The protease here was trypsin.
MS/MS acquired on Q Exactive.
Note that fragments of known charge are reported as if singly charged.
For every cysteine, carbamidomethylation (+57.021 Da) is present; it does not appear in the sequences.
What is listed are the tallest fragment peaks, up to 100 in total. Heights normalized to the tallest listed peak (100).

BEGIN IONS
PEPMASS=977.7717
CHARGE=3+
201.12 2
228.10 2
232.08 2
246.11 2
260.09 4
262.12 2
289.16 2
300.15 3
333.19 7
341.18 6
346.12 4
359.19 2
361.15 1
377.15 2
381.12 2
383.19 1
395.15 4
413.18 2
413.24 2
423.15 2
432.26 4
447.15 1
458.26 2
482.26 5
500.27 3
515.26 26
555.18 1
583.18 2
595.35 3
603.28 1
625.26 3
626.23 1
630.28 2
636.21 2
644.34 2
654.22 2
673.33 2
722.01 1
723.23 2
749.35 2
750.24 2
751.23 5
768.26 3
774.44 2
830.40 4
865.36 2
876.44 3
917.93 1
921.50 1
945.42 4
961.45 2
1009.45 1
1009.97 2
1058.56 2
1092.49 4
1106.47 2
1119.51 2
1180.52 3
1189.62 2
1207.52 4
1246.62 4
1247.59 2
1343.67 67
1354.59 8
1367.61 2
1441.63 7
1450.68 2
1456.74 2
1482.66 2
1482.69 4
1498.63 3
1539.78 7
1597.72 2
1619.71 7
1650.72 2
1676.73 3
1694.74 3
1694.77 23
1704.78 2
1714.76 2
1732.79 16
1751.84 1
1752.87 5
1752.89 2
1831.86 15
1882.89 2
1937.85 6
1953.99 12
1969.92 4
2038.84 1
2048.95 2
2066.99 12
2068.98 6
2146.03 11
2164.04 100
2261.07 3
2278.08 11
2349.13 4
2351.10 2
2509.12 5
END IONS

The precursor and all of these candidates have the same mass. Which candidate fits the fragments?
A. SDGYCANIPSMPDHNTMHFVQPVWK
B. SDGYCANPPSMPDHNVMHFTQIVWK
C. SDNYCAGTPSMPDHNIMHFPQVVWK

Which one? B, SDGYCANPPSMPDHNVMHFTQIVWK.

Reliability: high
Fragment ions:
  260.09 b3
  333.19 y2
  346.12 internal CAN
  381.12 internal GYC
  395.15 a4
  413.18 internal PPSM
  423.15 b4
  432.26 y3
  555.18 a5
  583.18 b5
  625.26 internal PPSMPD
  636.21 b6-H2O
  654.22 b6
  751.23 b7-NH3
  768.26 b7
  774.44 y6
  876.44 y14++
  921.50 y7
  1058.56 y8
  1189.62 y9
  1539.78 y12
  1751.84 y14
  1882.89 y15
  1969.92 y16
  2048.95 y17-H2O
  2066.99 y17
  2146.03 y18-H2O
  2164.04 y18
  2261.07 y19-NH3
  2278.08 y19
  2349.13 y20
  2509.12 y21